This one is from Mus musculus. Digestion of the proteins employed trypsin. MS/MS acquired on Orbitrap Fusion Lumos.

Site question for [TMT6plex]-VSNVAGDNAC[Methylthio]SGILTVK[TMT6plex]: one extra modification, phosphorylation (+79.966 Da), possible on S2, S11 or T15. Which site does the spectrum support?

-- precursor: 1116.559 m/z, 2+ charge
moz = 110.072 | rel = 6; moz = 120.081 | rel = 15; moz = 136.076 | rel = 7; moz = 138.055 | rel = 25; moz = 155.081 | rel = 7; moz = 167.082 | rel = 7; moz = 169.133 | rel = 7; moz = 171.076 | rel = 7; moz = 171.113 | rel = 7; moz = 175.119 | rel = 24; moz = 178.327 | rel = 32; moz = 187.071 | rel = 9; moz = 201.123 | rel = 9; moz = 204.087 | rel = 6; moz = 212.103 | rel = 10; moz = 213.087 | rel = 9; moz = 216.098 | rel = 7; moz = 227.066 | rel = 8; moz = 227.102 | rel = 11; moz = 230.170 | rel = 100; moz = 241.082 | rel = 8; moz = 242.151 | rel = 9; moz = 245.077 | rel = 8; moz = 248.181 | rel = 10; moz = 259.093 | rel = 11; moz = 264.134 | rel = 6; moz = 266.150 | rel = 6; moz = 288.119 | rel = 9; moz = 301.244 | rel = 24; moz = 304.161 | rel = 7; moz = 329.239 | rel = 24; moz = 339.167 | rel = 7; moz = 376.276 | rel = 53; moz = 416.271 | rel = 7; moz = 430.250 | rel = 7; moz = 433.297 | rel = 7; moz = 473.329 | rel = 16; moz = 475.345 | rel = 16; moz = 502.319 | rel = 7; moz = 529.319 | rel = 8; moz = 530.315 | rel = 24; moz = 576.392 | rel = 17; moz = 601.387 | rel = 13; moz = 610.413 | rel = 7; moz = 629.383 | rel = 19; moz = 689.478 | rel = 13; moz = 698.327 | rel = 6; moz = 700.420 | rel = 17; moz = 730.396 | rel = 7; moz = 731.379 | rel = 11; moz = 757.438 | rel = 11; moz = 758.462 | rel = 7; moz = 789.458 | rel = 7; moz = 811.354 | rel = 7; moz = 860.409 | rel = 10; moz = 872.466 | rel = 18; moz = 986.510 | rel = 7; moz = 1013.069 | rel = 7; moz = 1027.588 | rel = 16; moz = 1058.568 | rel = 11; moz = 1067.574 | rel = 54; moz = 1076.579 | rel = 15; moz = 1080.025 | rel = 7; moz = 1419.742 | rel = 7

y3 at 576.392 and y4 at 689.478: consistent with S11, not with T15. The modification must be on S11, not on S2, to fit b3 at 530.315, b4 at 629.383 and b7 at 872.466. Modification site S11, peptide [TMT6plex]-VSNVAGDNAC[Methylthio]S[Phospho]GILTVK[TMT6plex].

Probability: 99%
Peak labels:
| m/z | ion |
|---|---|
| 376.28 | y1 |
| 475.35 | y2 |
| 576.39 | y3 |
| 689.48 | y4 |
| 329.24 | b1 |
| 416.27 | b2 |
| 530.32 | b3 |
| 629.38 | b4 |
| 700.42 | b5 |
| 757.44 | b6 |
| 872.47 | b7 |
| 986.51 | b8 |
| 301.24 | a1 |
| 502.32 | a3 |
| 601.39 | a4 |
| 1067.57 | p-H3PO4(2+) |
| 230.17 | cleaved tag |